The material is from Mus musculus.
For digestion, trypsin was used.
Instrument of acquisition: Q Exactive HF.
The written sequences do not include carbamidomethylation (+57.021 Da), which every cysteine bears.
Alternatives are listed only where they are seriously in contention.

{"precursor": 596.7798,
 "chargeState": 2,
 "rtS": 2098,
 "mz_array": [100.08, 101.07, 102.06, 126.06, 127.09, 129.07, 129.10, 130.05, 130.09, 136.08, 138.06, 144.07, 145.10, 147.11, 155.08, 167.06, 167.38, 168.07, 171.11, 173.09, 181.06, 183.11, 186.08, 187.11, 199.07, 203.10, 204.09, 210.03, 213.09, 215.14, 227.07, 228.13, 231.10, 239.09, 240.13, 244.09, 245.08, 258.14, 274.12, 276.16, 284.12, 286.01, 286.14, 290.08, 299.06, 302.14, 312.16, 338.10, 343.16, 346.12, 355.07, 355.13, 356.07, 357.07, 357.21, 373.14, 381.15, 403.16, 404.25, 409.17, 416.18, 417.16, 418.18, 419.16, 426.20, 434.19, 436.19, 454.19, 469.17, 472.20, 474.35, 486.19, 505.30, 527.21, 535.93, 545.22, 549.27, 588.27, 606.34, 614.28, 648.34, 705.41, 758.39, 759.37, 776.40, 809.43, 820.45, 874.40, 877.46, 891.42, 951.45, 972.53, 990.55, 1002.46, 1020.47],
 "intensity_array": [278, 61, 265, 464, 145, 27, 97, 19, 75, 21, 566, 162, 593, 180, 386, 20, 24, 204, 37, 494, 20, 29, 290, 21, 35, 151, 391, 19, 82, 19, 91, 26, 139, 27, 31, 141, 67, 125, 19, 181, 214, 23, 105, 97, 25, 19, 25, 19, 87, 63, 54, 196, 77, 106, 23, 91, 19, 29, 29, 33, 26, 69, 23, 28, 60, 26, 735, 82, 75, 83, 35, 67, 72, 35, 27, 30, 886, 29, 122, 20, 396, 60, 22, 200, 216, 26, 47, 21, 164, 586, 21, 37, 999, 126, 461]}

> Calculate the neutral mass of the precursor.
Evaluating 2 × (m/z − 1.00728) gives 1191.545 Da.

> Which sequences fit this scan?
ATEDQVLCEK, probability 0.99

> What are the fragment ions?
immonium Q	101.07
immonium E	102.06
y1-H2O	129.10
y1-NH3	130.09
a2	145.10
y1	147.11
b2-H2O	155.08
b2	173.09
int TE-CO	203.10
int TE-H2O	213.09
int ED-H2O	227.07
int QV	228.13
int TE	231.10
int DQ	244.09
int ED	245.08
y2-H2O	258.14
int LC	274.12
y2	276.16
b3-H2O	284.12
int CE	290.08
b3	302.14
int DQV	343.16
int TED	346.12
int EDQ-H2O	355.13
int EDQ	373.14
int LCE	403.16
b4	417.16
y3-H2O	418.18
y3-NH3	419.16
y3	436.19
int EDQV	472.20
b5-H2O	527.21
b5	545.22
y4	549.27
y5	648.34
y6-H2O	758.39
y6-NH3	759.37
y6	776.40
y7-NH3	874.40
y7	891.42
y8-H2O	1002.46
y8	1020.47